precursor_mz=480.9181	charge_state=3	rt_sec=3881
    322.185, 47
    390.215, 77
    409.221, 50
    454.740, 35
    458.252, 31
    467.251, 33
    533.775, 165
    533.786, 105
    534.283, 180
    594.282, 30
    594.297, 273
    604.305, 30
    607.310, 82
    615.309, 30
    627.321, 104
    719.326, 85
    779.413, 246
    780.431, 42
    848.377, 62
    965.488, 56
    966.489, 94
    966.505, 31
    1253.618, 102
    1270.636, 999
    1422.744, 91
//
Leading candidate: GLGFTWK(cam)NASFR
Reliability: 90%
Modifications: carbamidomethylation on K7
Monoisotopic mass: 1439.7310 Da
Share of listed intensity explained: 68%
Residues the ladder does not order: G1-L2, N8-A9, F11-R12
Assigned peaks:
322.185: y2
390.215: y6 2+
409.221: y3
533.775: y8 2+
594.297: y5
607.310: y9 2+
779.413: y6
965.488: y7
1253.618: y10-NH3
1270.636: y10

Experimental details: Protein digestion was performed with trypsin. MS used: timsTOF HT.